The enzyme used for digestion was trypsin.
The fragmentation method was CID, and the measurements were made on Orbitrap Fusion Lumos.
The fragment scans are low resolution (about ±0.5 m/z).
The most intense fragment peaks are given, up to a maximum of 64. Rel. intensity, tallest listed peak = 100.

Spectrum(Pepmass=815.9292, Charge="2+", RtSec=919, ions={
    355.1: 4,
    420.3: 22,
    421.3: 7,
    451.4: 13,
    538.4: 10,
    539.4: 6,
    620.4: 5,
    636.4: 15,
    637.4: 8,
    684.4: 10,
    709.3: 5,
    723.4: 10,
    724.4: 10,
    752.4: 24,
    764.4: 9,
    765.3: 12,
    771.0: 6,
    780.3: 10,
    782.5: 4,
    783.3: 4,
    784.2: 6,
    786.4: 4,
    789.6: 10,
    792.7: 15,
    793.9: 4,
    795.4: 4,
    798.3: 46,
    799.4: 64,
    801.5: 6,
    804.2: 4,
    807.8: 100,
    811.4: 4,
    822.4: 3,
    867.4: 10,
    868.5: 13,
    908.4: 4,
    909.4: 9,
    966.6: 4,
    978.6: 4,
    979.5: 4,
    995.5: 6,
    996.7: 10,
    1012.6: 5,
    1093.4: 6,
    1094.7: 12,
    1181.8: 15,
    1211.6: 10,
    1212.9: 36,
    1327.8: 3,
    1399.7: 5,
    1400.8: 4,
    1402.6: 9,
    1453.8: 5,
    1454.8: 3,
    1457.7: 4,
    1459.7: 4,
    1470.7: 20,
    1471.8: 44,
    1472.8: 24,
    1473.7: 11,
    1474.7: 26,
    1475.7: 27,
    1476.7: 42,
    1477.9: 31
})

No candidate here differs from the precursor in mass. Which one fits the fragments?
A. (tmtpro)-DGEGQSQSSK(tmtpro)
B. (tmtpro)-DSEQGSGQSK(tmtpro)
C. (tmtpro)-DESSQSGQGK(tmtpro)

B. Matched b and y ions stand at 5 for A, 11 for B and 8 for C.

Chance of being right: 99%
Fragment annotation: 420.3 = b1; 421.3 = b1 isotope; 451.4 = y1; 538.4 = y2; 636.4 = b3; 637.4 = b3 isotope; 723.4 = y4; 764.4 = b4; 807.8 = precursor-17(2+); 867.4 = y6; 908.4 = b6; 978.6 = y7-17; 995.5 = y7; 1093.4 = b8; 1211.6 = y9